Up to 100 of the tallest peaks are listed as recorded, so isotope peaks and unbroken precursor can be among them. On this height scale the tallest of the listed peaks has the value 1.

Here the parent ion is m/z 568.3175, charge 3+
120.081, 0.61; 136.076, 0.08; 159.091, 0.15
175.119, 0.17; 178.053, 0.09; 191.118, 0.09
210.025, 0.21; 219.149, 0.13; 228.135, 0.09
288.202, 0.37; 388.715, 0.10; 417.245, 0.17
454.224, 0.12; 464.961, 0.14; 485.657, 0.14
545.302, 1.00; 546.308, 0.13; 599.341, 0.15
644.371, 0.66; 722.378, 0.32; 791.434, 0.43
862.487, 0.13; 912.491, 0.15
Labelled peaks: 175.12 is y1 | 288.20 is y2 | 417.25 is y3 | 545.30 is y4 | 644.37 is y5 | 791.43 is y6 | 599.34 is b5 | 228.14 is internal VQ | 120.08 is Imm-F | 546.31 is y4 isotope
Peptide call: VKEEIIEAFVQELR [almost certain]
PTMs: none | Calculated monoisotopic mass: 1701.9301 Da | Matched intensity: 67% | Bond coverage: 7 of 13 | Protein match: Vasodilator-stimulated phosphoprotein (VASP, P50552) | Location: 362-375 | Organism: Homo sapiens | Observed mass: 1701.931 Da | Order taken from the database: V1-I5, I6-A8

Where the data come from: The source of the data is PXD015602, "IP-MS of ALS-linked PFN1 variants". Source species: Homo sapiens. Enzymatic digestion was performed using trypsin. Spectra from Q Exactive, fragmentation method HCD.